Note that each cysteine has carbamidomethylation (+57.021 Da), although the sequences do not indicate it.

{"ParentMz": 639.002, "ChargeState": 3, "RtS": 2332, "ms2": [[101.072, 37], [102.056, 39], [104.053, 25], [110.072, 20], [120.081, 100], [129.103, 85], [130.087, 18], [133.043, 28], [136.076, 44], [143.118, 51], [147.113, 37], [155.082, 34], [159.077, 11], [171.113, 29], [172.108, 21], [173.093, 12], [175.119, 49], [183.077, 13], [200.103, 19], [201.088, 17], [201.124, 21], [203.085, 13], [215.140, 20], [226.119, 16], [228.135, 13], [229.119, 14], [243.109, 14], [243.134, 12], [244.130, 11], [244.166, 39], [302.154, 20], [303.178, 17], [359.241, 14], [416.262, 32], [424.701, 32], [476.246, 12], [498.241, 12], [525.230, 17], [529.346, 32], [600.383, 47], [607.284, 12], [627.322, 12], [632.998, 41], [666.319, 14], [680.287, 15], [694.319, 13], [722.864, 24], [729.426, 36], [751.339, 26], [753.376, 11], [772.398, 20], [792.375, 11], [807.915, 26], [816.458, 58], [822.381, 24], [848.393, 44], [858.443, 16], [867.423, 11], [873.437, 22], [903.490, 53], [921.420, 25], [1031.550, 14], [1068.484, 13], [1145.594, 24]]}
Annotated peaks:
  816.458 y7+
  903.490 y8+
  175.119 y1+
  600.383 y5+
  632.998 p-H2O+++
  102.056 E immonium
  101.072 a1+
  729.426 y6+
  416.262 y3+
  529.346 y4+
  1145.594 y10+
  172.108 a2+
  200.103 b2+
  525.230 b5-H2O+
  303.178 y2+
  858.443 y15++
  1031.550 y9+
  183.077 b2-NH3+
  498.241 b9-NH3++
  867.423 b8-NH3+
  753.376 b7-NH3+
Top hit: QADLDKVNQSSEALLQR
Confidence: confident
Runners-up: none
Modifications: none
Molecular formula: C79H135N25O30
Monoisotopic mass: 1913.9807 Da
Matched intensity: 36%
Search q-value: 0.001
Observed mass: 1913.984 Da

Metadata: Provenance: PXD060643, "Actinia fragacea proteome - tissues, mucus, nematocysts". The biological source of the sample is Actinia fragacea. The protease used was trypsin. Recorded with HCD fragmentation (instrument: Q Exactive HF).